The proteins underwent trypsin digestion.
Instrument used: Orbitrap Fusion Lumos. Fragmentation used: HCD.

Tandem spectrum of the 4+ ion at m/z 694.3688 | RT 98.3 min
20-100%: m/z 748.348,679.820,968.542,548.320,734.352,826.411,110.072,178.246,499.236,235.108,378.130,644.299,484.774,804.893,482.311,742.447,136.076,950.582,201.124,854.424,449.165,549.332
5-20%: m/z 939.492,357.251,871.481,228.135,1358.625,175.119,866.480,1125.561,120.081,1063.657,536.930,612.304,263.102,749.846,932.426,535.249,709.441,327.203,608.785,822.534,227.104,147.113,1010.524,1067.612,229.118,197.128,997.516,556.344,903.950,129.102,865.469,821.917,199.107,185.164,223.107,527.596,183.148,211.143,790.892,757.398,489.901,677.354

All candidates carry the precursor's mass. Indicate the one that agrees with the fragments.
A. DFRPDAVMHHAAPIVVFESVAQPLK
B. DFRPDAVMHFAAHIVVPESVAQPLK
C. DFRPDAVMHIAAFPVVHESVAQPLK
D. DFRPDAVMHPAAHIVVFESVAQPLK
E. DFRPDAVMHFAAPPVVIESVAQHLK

Best fit: B
The matched b and y ions number 8 for A, 21 for B, 8 for C, 8 for D and 10 for E.

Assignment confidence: 0.99
Fragment ions:
  110.07 Imm-H
  120.08 Imm-F
  129.10 y1-H2O
  147.11 y1
  183.15 int PL-CO
  197.13 int VP
  199.11 int PE-CO
  211.14 int PL
  227.10 int PE
  235.11 a2
  263.10 b2
  357.25 y3
  484.77 y9 2+
  499.24 b13 3+
  535.25 b9 2+
  536.93 b14 3+
  556.34 y5
  608.79 b10 2+
  644.30 b11 2+
  679.82 b12 2+
  742.45 y7
  748.35 b13 2+
  804.89 b14 2+
  854.42 b15 2+
  871.48 y8
  903.95 b16 2+
  932.43 b8
  968.54 y9
  1067.61 y10
  1358.63 b12
Probably co-isolated: DFDAIYDPLYR [z=2] - y1 175.12, b3 378.13, b4 449.17, y4 548.32, y6 826.41, y7 939.49, y8 1010.52, y9 1125.56